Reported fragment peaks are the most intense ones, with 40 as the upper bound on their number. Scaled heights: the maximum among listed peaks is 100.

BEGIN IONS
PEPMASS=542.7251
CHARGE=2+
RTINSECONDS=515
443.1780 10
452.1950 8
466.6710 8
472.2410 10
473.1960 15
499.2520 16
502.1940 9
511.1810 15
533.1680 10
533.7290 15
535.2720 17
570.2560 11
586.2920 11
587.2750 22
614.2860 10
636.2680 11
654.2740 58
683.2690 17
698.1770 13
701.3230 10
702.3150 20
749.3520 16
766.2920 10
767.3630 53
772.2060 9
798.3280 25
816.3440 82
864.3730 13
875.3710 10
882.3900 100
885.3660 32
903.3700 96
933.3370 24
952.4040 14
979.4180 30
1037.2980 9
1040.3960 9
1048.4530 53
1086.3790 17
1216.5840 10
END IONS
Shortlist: {"DSDLRNDSY": "99%"}
PTMs: none
Monoisotopic mass: 1083.4469 Da
Mass error: -10.4 ppm
Matched intensity: 65%
Backbone bonds with an ion: 7 of 8
Protein: Protein AF-10 (MLLT10, P55197)
Residues: 379-387
Species: Homo sapiens
Observed mass: 1083.436 Da
Stretches of unproven order: D1-S2
Assignments: 654.27 (y5), 767.36 (y6), 882.39 (y7), 587.28 (b5), 701.32 (b6), 816.34 (b7), 903.37 (b8), 452.20 (b8++), 636.27 (y5-H2O), 749.35 (y6-H2O), 864.37 (y7-H2O), 952.40 (y8-NH3), 570.26 (b5-NH3), 798.33 (b7-H2O), 885.37 (b8-H2O), 443.18 (b8-H2O++), 875.37 (a8), 533.73 (parent-H2O++), 499.25 (int(DLRN))

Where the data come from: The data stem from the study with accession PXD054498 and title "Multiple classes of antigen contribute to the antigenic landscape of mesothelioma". organism=Homo sapiens. Conditions of this sample: material: pleural effusion cells; clinical group: epithelioid malignant pleural mesothelioma; extract: HLA class I peptides (W6/32 immunoprecipitation). The spectra come from peptides that were not subjected to protease digestion. MS instrument: Bruker Daltonics timsTOF series.